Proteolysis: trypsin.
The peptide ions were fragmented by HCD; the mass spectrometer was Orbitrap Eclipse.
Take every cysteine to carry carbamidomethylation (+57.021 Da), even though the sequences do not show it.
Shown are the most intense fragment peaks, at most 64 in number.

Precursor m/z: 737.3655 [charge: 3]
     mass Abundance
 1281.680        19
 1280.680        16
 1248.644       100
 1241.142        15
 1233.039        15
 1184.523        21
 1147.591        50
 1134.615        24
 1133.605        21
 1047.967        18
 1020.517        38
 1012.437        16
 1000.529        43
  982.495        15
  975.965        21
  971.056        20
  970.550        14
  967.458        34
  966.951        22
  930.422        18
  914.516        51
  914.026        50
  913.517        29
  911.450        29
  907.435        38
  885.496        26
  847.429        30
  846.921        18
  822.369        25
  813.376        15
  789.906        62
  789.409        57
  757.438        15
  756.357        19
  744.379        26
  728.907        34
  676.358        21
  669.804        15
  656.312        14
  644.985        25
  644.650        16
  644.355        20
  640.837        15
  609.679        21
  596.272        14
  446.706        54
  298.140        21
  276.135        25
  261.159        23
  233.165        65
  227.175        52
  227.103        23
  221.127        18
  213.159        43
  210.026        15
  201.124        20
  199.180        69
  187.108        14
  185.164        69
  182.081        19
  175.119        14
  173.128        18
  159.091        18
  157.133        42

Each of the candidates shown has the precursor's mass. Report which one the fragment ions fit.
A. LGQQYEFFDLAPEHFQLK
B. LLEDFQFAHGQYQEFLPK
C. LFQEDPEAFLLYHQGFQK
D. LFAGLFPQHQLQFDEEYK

Candidate C, LFQEDPEAFLLYHQGFQK.

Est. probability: 0.99
Assignments: y6 = 744.379; y7 = 907.435; y8 = 1020.517; y9 = 1133.605; y10 = 1280.680; y10++ = 640.837; y11++ = 676.358; y13++ = 789.409; y14++ = 846.921; y15++ = 911.450; b2 = 261.159; b8 = 930.422; y16-NH3++ = 966.951; a2 = 233.165; internal PEA = 298.140; y13++ isotope = 789.906; y14++ isotope = 847.429; y16-NH3++ isotope = 967.458; y9 isotope = 1134.615; y10 isotope = 1281.680
Probably co-isolated: ILTFDQLALESPK [z=2] - b2 = 227.175; y6 = 644.355; y7 = 757.438; y9 = 1000.529; y10 = 1147.591; y11 = 1248.644